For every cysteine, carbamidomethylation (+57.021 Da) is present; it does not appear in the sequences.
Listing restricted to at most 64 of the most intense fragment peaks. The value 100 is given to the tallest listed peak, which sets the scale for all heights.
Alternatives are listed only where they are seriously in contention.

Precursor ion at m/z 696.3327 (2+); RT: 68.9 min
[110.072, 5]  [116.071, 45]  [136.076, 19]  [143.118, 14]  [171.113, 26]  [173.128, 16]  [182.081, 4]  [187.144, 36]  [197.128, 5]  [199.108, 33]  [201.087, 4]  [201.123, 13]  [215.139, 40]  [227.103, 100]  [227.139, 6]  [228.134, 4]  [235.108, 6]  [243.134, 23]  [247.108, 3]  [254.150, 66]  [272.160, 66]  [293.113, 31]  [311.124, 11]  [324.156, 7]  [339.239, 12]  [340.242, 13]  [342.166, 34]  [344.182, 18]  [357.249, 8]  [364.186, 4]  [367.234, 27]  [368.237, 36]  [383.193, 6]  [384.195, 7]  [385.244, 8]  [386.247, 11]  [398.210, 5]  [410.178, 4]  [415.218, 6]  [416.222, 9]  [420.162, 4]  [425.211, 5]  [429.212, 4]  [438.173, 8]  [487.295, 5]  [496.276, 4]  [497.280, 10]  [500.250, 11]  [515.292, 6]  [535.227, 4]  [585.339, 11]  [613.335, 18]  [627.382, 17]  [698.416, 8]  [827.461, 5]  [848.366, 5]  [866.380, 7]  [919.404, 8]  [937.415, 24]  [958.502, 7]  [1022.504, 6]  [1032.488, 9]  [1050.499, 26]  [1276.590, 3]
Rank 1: EGNHPPAYALPEP
Conf.: 99%
Chemical formula: C63H90N16O20
Mass error: -0.6 ppm
Cleavages seen: 6 of 12
Measured neutral mass: 1390.651 Da
Peak labels: y1 at 116.071, y3 at 342.166, b4 at 438.173, b5 at 535.227, b8 at 866.380, b9 at 937.415, b10 at 1050.499, b12 at 1276.590, y2-H2O at 227.103, y3-H2O at 324.156, b4-H2O at 420.162, b8-H2O at 848.366, b9-H2O at 919.404, b10-H2O at 1032.488, a4 at 410.178, a10 at 1022.504, PPAY internal at 429.212, PPAYA internal at 500.250, PPAYAL internal at 613.335, H immonium at 110.072, Y immonium at 136.076
Further peaks fit a co-eluting peptide: TVYAMEAPLAQAK (2+), giving b2 at 201.123, b3 at 364.186, y6 at 627.382, y7 at 698.416, y8 at 827.461, y9 at 958.502

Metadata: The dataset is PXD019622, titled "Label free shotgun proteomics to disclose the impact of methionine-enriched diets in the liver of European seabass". Source organism: Dicentrarchus labrax. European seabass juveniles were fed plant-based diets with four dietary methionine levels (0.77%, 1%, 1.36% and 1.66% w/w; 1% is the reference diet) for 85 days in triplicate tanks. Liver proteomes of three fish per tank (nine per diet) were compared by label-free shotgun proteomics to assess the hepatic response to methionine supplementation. Recorded for this sample: material: liver; time: 85 days of feeding. Proteins were cut into peptides with trypsin. Acquisition instrument: Q Exactive.